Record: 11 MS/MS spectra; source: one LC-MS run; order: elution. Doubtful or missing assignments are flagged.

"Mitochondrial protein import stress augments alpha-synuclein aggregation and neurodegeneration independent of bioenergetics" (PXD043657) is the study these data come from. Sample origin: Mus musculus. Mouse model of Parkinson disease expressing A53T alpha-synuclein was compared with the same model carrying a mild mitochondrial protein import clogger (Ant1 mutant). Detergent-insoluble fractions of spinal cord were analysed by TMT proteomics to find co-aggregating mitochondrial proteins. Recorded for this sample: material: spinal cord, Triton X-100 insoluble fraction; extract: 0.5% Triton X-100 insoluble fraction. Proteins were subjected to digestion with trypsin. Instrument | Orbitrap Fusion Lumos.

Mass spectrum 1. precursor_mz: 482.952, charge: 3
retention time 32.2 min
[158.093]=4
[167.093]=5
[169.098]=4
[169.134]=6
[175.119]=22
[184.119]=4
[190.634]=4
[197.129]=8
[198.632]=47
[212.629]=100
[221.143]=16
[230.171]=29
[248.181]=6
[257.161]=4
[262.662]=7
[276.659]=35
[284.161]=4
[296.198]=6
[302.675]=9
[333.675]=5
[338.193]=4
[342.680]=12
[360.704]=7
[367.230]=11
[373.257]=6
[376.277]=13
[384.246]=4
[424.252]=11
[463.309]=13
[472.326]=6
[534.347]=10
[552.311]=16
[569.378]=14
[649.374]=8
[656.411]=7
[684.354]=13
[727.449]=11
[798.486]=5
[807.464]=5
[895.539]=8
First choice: (+229.16)-H(+57.02)QPAASPVVVR (75%)
Fragment annotation: y1-NH3 (158.093) | int(PA) (169.098) | int(PV-CO) (169.134) | y1 (175.119) | int(PV) (197.129) | b1++ (212.629) | whole tag (230.171) | y2-NH3 (257.161) | b2++ (276.659) | int(SPV) (284.161) | int(PVV) (296.198) | b4++ (360.704) | y3 (373.257) | b1 (424.252) | y4 (472.326) | b2 (552.311) | y5 (569.378) | y6 (656.411) | y7 (727.449) | y8 (798.486) | y9 (895.539)

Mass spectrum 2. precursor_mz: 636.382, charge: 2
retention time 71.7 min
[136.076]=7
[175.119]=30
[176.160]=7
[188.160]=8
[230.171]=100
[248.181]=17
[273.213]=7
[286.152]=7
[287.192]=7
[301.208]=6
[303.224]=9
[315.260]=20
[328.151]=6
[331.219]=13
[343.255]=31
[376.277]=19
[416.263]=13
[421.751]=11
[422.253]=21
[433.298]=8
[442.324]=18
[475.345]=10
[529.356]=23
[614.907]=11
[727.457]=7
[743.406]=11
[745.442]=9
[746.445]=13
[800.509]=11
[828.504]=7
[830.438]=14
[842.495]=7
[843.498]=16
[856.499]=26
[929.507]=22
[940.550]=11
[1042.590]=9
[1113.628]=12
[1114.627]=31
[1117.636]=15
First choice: (+229.16)-LVSPTEIQR (99%)
Calculated mass: 1270.7448 Da
Fragment annotation: y1 (175.119) | whole tag (230.171) | y2-NH3 (286.152) | a1 (315.260) | int(PTE) (328.151) | b1 (343.255) | y3 (416.263) | b2 (442.324) | b3 (529.356) | b5 (727.457) | y6 (743.406) | a6 (828.504) | y7 (830.438) | b6 (856.499) | y8 (929.507)

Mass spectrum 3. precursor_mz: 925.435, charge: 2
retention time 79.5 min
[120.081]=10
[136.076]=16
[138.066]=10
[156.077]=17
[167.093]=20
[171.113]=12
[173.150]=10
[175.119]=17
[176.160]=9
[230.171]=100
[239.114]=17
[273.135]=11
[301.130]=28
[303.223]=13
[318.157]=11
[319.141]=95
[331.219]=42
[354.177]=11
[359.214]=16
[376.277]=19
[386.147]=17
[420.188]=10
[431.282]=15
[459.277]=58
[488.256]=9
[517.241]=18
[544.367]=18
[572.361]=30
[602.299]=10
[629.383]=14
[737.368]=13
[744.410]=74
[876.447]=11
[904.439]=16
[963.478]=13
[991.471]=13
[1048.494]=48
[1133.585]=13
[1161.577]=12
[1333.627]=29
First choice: (+229.16)-TQLGDC(+57.02)SGIGDPTHY (99%)
Calculated mass: 1848.8515 Da
Fragment annotation: immonium Y (136.076) | int(LG) (171.113) | whole tag (230.171) | int(TH) (239.114) | y2-H2O (301.130) | a1 (303.223) | y2 (319.141) | b1 (331.219) | y3 (420.188) | a2 (431.282) | b2 (459.277) | y4 (517.241) | a3 (544.367) | b3 (572.361) | b4 (629.383) | b5 (744.410) | a6 (876.447) | b6 (904.439) | a7 (963.478) | b7 (991.471) | b8 (1048.494) | a9 (1133.585) | b9 (1161.577) | b11 (1333.627)

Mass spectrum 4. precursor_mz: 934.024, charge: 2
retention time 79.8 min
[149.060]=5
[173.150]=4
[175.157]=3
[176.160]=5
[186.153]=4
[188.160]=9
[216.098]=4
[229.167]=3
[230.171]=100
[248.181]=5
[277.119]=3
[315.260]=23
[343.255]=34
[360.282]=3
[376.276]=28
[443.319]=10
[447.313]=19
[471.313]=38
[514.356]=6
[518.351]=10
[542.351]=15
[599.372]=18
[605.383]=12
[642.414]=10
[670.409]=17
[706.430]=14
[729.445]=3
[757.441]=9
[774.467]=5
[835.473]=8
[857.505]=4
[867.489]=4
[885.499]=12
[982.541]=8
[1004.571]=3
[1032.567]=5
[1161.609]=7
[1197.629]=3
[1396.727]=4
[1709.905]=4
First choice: (+229.16)-LQAGASQFETSAAK(+229.16) (99%)
Calculated mass: 1866.0253 Da
Fragment annotation: int(SQ) (216.098) | whole tag (230.171) | int(FE) (277.119) | a1 (315.260) | b1 (343.255) | y1 (376.276) | a2 (443.319) | y2 (447.313) | b2 (471.313) | a3 (514.356) | y3 (518.351) | b3 (542.351) | b4 (599.372) | y4 (605.383) | a5 (642.414) | b5 (670.409) | y5 (706.430) | a6 (729.445) | b6 (757.441) | y6 (835.473) | a7 (857.505) | b7-H2O (867.489) | b7 (885.499) | y7 (982.541) | a8 (1004.571) | b8 (1032.567) | b9 (1161.609) | y9 (1197.629) | y12 (1396.727)

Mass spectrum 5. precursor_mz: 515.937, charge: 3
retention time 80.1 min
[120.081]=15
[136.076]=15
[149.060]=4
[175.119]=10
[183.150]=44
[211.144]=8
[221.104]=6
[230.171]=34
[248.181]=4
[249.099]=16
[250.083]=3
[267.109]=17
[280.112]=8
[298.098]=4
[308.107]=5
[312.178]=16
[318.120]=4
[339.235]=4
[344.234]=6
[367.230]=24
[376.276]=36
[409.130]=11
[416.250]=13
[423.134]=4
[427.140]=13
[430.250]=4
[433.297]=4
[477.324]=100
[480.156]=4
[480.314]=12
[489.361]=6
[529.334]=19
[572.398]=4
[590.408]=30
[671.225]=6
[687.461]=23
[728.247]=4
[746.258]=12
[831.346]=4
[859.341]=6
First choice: EHC(+57.02)FDGIPITK(+229.16) (99%)
Calculated mass: 1544.7860 Da
Fragment annotation: immonium F (120.081) | int(IP-CO) (183.150) | int(IP) (211.144) | whole tag (230.171) | b2-H2O (249.099) | b2 (267.109) | int(C(+57.02)F-CO) (280.112) | int(HC(+57.02)) (298.098) | int(C(+57.02)F) (308.107) | y4++ (344.234) | y1 (376.276) | b3-H2O (409.130) | int(C(+57.02)FD) (423.134) | b3 (427.140) | y2 (477.324) | int(C(+57.02)FDG) (480.156) | y3-H2O (572.398) | y3 (590.408) | b5-H2O (671.225) | y4 (687.461) | b6-H2O (728.247) | b6 (746.258) | a7 (831.346) | b7 (859.341)

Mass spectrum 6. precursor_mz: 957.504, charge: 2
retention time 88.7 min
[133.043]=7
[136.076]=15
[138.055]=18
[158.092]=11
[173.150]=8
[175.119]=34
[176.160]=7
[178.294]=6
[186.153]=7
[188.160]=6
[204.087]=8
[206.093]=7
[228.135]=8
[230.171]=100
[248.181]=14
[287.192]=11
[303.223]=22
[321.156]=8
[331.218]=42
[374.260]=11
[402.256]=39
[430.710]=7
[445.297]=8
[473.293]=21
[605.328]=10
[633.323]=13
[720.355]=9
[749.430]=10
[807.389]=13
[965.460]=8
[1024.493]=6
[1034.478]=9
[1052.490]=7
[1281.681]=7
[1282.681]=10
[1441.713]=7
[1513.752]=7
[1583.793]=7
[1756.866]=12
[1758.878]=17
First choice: (+229.16)-TAAC(+57.02)SSASSLGLGLAYR (99%)
Calculated mass: 1912.9880 Da
Fragment annotation: immonium C(cam) (133.043) | immonium Y (136.076) | y1-NH3 (158.092) | y1 (175.119) | int(GLG) (228.135) | whole tag (230.171) | a1 (303.223) | y2-NH3 (321.156) | b1 (331.218) | a2 (374.260) | b2 (402.256) | a3 (445.297) | b3 (473.293) | a4 (605.328) | b4 (633.323) | b5 (720.355) | y7 (749.430) | b6 (807.389) | b8 (965.460) | a9 (1024.493) | b9-H2O (1034.478) | b9 (1052.490) | y13 (1281.681) | y13 M+1 (1282.681) | y14 (1441.713) | y16 (1583.793)

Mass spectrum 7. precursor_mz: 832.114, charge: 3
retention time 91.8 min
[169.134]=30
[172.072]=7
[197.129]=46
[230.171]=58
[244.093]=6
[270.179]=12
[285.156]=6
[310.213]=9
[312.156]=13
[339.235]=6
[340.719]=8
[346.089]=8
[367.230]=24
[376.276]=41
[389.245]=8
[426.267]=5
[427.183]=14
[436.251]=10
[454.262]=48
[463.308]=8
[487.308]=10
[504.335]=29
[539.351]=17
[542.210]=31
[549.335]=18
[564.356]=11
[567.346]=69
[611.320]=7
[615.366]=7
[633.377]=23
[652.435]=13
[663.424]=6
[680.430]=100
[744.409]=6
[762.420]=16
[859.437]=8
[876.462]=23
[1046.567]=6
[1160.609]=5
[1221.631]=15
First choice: (+229.16)-HSILPVDDDINGLNEEQK(+229.16) (99%)
Calculated mass: 2493.3117 Da
Fragment annotation: int(PV-CO) (169.134) | int(NG) (172.072) | int(PV) (197.129) | whole tag (230.171) | int(NE) (244.093) | int(ING) (285.156) | int(LPV) (310.213) | int(PVD) (312.156) | a1 (339.235) | b4++ (340.719) | int(DDD) (346.089) | b1 (367.230) | y1 (376.276) | b5++ (389.245) | a2 (426.267) | int(PVDD) (427.183) | b2-H2O (436.251) | b2 (454.262) | y2-NH3 (487.308) | y2 (504.335) | a3 (539.351) | int(PVDDD) (542.210) | b3-H2O (549.335) | b3 (567.346) | b9++ (611.320) | y3-H2O (615.366) | y3 (633.377) | a4 (652.435) | b4 (680.430) | y4-H2O (744.409) | y4 (762.420) | y5 (876.462) | y7 (1046.567) | y8 (1160.609) | b9 (1221.631)

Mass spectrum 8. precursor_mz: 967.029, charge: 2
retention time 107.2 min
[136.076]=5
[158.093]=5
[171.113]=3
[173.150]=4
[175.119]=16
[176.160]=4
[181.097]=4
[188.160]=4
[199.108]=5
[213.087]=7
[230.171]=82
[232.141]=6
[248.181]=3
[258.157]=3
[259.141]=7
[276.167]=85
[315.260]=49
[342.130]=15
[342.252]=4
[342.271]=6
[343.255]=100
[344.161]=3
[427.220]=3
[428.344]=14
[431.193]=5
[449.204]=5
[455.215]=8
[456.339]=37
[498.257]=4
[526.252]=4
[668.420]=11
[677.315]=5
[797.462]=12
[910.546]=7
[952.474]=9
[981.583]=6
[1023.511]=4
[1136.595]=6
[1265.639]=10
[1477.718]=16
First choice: (+229.16)-LIPDELAPTYSLDTR (99%)
Calculated mass: 1932.0407 Da
Fragment annotation: immonium Y (136.076) | y1-NH3 (158.093) | int(PT-CO) (171.113) | y1 (175.119) | int(PT-H2O) (181.097) | int(PT) (199.108) | int(PD) (213.087) | whole tag (230.171) | y2-H2O (258.157) | y2-NH3 (259.141) | y2 (276.167) | a1 (315.260) | int(PDE) (342.130) | b1 (343.255) | a2 (428.344) | int(PTYS) (449.204) | int(IPDE) (455.215) | b2 (456.339) | int(PDELA) (526.252) | b4 (668.420) | int(PTYSLD) (677.315) | b5 (797.462) | b6 (910.546) | y8 (952.474) | b7 (981.583) | y9 (1023.511) | y10 (1136.595) | y11 (1265.639) | y13 (1477.718)

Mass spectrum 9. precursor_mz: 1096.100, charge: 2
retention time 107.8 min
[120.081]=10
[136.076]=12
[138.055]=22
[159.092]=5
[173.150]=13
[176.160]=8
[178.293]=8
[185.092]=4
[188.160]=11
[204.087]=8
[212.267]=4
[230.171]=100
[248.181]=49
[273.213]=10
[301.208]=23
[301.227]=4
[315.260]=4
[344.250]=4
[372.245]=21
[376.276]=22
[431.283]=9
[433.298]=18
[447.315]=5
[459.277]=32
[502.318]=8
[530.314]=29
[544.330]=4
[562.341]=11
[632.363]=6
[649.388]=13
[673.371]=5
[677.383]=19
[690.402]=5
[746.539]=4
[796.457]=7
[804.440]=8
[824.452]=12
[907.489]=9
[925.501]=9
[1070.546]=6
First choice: (+229.16)-AASAFFTYVSLNQEGK(+229.16) (99%)
Calculated mass: 2190.1727 Da
Fragment annotation: immonium F (120.081) | immonium Y (136.076) | whole tag (230.171) | a1 (273.213) | b1 (301.208) | a2 (344.250) | b2 (372.245) | y1 (376.276) | a3 (431.283) | y2 (433.298) | b3 (459.277) | a4 (502.318) | b4 (530.314) | y3-H2O (544.330) | y3 (562.341) | a5 (649.388) | y4-NH3 (673.371) | b5 (677.383) | y4 (690.402) | a6 (796.457) | y5 (804.440) | b6 (824.452) | b7-H2O (907.489) | b7 (925.501) | b8-H2O (1070.546)

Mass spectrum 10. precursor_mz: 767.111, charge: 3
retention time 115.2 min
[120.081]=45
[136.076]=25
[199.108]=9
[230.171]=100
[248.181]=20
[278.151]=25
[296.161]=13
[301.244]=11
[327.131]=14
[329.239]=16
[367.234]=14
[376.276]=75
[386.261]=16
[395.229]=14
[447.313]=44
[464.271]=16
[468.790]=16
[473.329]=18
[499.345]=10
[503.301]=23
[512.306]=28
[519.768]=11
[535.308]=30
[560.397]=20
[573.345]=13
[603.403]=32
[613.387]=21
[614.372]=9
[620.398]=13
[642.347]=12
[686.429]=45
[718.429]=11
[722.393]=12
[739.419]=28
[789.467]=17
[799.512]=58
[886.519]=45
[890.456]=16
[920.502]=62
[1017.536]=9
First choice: (+229.16)-LETLLHSMEVAQN(+0.98)GVAK(+229.16) (75%); alternatively (+229.16)-LETLLHSMEVAQNGVAK(+229.16) picked at isotope +1 (10%)
Either deamidation, or the instrument picked a heavier isotope.
Fragment annotation for the first candidate: whole tag (230.171) | y1 (376.276) | y2 (447.313) | b6++ (468.790) | b7-H2O++ (503.301) | b7++ (512.306) | b3 (573.345) | y4 (603.403) | b9++ (642.347) | b4 (686.429) | y5 (718.429) | b5 (799.512)

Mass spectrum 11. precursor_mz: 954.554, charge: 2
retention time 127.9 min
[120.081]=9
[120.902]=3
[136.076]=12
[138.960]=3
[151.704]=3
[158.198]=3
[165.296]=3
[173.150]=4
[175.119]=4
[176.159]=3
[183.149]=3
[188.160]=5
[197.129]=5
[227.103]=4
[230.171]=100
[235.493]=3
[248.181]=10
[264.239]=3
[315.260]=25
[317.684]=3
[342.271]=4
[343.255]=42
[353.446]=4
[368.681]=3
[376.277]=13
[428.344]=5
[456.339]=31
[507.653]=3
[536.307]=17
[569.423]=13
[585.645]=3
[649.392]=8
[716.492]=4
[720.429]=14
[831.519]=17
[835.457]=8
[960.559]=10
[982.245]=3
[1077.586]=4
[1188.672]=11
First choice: (+229.16)-IIIFDEIDAIC(+57.02)K(+229.16) (99%)
Calculated mass: 1907.0844 Da
Fragment annotation: immonium F (120.081) | whole tag (230.171) | a1 (315.260) | b1 (343.255) | y1 (376.277) | a2 (428.344) | b2 (456.339) | y2 (536.307) | b3 (569.423) | y3 (649.392) | b4 (716.492) | y4 (720.429) | b5 (831.519) | y5 (835.457) | b6 (960.559) | y7 (1077.586) | b8 (1188.672)